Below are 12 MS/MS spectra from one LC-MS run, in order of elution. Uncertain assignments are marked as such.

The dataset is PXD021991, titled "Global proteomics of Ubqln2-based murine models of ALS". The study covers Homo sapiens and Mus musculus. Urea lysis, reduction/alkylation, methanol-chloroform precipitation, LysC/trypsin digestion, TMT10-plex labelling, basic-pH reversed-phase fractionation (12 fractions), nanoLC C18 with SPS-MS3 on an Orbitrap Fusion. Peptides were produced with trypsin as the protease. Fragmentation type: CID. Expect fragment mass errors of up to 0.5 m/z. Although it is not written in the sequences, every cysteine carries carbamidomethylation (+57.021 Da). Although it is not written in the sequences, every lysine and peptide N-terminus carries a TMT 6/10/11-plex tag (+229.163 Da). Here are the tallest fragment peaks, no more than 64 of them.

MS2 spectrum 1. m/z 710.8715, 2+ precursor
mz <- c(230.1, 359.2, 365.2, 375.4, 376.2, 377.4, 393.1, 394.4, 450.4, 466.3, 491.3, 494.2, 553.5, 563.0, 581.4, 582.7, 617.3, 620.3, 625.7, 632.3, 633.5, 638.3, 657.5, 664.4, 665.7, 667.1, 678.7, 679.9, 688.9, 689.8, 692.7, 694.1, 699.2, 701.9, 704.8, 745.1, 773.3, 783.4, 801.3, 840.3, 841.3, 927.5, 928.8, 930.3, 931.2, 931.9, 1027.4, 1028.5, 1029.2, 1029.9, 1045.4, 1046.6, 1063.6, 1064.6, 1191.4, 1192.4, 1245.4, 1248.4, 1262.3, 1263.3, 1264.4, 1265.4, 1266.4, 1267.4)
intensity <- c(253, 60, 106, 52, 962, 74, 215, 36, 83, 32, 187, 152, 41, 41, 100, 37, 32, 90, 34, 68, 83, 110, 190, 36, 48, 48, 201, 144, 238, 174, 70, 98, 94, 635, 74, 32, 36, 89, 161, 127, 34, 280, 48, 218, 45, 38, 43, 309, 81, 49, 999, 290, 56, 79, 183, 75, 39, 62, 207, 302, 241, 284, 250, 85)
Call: TYSSDFDK - 0.80
Assignments: 359.2 y_1-NH3, 376.2 y_1, 466.3 a_2, 491.3 y_2, 494.2 b_2, 581.4 b_3, 620.3 y_3-H2O, 638.3 y_3, 701.9 p-H2O++, 783.4 b_5, 840.3 y_5, 841.3 y_5 isotope, 927.5 y_6, 930.3 b_6, 931.2 b_6 isotope, 1027.4 b_7-H2O, 1045.4 b_7

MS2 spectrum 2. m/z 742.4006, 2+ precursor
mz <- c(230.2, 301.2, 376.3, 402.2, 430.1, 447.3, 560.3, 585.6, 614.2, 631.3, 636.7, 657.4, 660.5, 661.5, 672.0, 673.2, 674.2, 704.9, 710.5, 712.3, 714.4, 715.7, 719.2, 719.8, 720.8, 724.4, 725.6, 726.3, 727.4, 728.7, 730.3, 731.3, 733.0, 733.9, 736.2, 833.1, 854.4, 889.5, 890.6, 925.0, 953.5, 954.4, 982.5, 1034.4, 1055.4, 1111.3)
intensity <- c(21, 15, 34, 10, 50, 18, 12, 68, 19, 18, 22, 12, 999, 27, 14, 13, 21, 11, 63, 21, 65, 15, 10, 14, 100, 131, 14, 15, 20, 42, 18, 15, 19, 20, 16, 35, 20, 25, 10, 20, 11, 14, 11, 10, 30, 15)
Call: no peptide assigned

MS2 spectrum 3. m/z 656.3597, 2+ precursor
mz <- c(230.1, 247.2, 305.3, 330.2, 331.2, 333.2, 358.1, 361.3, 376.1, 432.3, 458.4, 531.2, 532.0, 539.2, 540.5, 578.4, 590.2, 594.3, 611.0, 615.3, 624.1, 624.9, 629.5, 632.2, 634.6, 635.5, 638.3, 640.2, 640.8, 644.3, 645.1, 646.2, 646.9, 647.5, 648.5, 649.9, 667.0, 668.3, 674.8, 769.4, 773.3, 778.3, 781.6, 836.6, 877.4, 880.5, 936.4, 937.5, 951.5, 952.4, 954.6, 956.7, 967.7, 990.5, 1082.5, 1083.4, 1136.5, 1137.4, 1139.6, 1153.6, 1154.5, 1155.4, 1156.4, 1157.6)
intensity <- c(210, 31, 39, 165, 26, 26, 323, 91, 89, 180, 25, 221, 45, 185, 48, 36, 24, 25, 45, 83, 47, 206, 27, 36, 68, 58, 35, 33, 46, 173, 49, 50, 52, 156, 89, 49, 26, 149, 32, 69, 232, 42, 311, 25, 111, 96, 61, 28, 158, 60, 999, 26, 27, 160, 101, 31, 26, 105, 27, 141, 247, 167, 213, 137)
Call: not identified

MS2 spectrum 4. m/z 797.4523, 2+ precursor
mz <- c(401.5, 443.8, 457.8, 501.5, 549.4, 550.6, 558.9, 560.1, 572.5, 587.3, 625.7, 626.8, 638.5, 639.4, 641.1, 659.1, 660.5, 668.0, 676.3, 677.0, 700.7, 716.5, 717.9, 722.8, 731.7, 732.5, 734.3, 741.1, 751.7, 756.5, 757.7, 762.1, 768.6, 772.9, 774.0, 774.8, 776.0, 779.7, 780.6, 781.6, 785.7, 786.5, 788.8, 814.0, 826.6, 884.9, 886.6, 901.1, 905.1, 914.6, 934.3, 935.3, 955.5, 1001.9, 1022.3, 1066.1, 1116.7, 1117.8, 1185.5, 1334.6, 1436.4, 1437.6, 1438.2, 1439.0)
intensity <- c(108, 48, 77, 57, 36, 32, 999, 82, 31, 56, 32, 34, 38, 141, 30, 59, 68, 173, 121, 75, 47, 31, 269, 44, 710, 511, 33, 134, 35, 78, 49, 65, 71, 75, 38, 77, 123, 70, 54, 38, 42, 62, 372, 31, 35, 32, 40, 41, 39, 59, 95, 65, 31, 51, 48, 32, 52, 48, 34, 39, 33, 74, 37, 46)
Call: none found

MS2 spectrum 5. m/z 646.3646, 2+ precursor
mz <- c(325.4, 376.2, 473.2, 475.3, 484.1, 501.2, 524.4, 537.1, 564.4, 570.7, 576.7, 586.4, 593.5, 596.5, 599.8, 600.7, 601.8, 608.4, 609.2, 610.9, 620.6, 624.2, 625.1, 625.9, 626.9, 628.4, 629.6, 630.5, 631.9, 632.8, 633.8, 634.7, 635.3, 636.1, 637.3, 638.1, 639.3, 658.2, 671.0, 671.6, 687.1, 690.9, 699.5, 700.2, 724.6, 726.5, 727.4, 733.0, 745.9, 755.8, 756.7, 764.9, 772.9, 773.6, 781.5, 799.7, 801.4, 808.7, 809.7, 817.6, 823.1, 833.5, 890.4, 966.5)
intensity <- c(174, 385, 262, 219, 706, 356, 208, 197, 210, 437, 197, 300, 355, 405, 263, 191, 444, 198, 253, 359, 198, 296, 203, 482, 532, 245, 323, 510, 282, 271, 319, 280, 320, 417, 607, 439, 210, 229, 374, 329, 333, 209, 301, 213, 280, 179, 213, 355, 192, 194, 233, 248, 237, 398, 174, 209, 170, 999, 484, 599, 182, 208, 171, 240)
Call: no confident match

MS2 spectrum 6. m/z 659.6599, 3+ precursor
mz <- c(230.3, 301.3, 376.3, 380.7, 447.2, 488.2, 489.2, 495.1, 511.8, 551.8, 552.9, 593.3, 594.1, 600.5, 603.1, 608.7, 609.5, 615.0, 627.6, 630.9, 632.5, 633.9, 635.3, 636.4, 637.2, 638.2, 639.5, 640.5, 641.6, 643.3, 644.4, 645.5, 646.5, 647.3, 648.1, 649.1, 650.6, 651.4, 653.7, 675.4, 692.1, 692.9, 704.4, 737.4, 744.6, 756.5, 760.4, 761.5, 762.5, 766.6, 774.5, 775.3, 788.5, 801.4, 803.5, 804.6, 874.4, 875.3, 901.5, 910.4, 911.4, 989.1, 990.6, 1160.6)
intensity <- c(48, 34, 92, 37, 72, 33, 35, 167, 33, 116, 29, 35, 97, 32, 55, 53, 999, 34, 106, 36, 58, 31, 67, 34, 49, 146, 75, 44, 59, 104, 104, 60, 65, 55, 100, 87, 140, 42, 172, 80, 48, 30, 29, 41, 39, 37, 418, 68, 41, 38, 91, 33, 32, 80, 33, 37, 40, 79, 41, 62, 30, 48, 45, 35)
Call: EDSGAEGDLNCRGLVR - 0.35
Assignments: 551.8 y_9++, 609.5 b_10++, 653.7 p-H2O+++, 760.4 y_6, 761.5 y_6 isotope, 874.4 y_7, 875.3 b_7, 990.6 b_8

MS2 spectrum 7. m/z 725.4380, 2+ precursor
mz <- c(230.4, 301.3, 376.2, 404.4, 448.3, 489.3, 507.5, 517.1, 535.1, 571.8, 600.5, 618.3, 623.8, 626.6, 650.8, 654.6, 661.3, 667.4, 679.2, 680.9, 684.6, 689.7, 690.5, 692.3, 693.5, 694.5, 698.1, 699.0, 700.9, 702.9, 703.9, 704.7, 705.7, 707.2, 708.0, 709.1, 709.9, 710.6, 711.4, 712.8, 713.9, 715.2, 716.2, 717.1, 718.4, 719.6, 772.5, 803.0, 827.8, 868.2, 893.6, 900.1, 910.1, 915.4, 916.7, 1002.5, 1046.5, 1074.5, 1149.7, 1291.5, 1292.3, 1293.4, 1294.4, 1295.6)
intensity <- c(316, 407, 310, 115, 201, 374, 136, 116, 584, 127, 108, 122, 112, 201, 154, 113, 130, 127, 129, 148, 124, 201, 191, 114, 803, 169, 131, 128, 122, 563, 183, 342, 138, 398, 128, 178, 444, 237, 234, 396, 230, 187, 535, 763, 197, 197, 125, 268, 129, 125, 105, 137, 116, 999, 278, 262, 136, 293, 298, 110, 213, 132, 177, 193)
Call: no peptide assigned

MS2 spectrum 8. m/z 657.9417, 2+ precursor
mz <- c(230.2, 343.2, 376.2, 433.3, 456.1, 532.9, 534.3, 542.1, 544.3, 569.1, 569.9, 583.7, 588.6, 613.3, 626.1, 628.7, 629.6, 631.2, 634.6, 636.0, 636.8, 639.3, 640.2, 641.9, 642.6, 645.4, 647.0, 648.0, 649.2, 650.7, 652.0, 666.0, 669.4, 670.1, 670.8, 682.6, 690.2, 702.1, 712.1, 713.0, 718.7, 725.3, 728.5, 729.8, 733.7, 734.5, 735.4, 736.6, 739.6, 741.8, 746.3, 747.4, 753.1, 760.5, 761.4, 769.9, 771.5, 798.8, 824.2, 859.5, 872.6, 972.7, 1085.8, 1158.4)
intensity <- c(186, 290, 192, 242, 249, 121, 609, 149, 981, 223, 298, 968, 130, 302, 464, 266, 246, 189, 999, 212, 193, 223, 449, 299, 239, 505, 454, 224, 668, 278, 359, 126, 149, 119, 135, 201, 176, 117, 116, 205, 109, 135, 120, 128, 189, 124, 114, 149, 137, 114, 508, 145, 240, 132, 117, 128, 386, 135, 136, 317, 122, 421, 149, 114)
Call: LLLTTPAK - 0.90
Mass error: +0.0 ppm | Matched intensity: 28% | Bond coverage: 6 of 7
Assignments: 343.2 b_1, 376.2 y_1, 456.1 b_2, 544.3 y_3, 645.4 y_4, 649.2 p-H2O++, 746.3 y_5, 747.4 y_5 isotope, 771.5 b_5, 859.5 y_6, 972.7 y_7

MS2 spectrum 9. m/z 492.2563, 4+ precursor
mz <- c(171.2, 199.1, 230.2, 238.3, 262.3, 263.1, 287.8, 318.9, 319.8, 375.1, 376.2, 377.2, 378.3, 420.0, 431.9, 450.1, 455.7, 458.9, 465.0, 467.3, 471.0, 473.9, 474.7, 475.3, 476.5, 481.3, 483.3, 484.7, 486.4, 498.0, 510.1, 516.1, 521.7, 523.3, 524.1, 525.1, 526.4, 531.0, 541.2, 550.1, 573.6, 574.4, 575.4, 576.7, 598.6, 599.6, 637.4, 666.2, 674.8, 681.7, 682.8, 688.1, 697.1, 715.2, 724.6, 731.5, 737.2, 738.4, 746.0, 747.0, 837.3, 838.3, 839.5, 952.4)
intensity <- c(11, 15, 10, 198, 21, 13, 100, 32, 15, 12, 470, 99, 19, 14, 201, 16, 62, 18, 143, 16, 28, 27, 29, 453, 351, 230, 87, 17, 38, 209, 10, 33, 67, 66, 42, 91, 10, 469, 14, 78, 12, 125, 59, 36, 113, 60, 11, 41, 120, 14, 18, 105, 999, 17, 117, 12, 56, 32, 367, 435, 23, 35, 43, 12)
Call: unassigned

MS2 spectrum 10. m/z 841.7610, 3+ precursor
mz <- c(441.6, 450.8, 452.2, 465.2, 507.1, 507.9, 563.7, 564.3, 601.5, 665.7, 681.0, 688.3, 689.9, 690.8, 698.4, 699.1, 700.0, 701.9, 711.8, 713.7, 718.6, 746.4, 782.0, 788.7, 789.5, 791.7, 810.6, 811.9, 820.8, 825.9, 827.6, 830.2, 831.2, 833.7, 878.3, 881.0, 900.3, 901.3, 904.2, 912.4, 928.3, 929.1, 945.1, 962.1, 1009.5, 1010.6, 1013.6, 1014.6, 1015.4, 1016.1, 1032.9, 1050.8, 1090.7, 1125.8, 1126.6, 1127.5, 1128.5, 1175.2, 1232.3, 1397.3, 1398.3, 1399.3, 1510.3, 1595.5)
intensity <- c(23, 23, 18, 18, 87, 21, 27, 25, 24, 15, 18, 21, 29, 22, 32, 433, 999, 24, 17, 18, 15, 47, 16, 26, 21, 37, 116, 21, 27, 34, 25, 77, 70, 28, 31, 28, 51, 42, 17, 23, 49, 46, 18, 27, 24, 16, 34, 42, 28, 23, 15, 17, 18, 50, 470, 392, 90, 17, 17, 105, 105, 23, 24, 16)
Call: EELPSDLLPPTSSPMPSPM[Oxidation]PR - 0.85
Mass error: +0.5 ppm | Matched intensity: 33% | Bond coverage: 7 of 20
Assignments: 507.1 b_7++, 698.4 b_4, 699.1 y_13++, 789.5 b_13-H2O++, 900.3 b_6, 912.4 b_15++, 928.3 y_8, 962.1 y_18++, 1126.6 b_8 or b_19++, 1397.3 y_13, 1398.3 y_13 isotope

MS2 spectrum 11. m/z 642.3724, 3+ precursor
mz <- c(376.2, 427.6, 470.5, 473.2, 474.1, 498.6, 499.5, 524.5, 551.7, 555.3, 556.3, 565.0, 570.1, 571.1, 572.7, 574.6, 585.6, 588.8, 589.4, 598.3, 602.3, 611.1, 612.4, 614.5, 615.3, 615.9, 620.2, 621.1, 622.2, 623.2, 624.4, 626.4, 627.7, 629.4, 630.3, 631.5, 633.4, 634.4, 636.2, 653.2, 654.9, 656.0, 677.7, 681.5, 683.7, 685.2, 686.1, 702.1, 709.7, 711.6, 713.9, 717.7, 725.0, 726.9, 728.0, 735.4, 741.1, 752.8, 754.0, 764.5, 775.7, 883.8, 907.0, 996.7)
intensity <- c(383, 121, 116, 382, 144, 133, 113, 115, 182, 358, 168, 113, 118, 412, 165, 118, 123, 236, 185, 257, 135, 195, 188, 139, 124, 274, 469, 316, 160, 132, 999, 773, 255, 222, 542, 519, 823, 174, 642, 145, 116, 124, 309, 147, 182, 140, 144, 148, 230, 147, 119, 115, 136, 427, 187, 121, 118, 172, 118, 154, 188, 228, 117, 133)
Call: unknown

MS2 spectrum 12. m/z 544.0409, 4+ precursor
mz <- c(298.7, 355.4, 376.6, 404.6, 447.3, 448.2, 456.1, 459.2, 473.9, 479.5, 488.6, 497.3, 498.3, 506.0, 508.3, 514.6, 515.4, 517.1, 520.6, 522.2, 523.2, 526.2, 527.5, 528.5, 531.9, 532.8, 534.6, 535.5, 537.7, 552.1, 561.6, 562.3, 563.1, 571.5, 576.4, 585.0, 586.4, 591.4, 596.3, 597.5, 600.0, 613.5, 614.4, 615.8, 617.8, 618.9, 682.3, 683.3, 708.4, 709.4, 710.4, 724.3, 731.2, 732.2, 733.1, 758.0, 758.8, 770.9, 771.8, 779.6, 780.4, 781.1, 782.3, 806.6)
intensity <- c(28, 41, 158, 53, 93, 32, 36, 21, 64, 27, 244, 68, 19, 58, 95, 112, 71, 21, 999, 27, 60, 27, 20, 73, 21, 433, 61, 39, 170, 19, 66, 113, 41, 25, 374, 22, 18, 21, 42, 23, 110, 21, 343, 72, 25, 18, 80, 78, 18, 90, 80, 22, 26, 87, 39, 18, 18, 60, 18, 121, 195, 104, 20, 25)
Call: no confident match